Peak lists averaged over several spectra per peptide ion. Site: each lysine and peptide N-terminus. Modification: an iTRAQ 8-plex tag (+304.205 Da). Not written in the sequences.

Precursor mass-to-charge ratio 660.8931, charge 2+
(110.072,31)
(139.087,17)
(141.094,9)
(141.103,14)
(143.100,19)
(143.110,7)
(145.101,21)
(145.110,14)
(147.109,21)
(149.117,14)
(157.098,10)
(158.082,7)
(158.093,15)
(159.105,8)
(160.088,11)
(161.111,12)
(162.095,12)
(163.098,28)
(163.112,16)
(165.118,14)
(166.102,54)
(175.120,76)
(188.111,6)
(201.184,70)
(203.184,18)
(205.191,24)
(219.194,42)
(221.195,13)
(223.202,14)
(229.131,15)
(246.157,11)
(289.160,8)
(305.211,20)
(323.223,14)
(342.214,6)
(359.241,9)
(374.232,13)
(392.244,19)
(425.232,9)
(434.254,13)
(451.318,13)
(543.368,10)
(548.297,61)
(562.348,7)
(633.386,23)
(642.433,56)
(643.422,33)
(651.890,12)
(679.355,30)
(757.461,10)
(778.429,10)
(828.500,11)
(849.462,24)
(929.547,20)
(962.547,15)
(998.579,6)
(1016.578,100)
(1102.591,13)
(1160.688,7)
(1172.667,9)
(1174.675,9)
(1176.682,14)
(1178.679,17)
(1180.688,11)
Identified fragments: 158.093: y1-NH3 | 175.120: y1 | 229.131: y2-NH3 | 246.157: y2 | 305.211: intact tag | 342.214: y3-NH3 | 359.241: y3 | 392.244: b1 | 543.368: y5 | 642.433: y6 | 651.890: precursor-H2O^2 | 679.355: b4 | 757.461: y7 | 778.429: b5 | 828.500: y8 | 849.462: b6 | 929.547: y9 | 962.547: b7
Proposed peptide: STADVALIAR
Confidence: very high
Close rivals: none close
Mods: only the fixed ones | Formula: C50[13C]7H101N16[15N]O18 | Theoretical neutral mass: 1319.7716 Da | Intensity explained: 29% | Protein's organism: Escherichia coli | Stretches of unproven order: none

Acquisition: The sample analysed here came from Escherichia coli. The fragments were produced by HCD.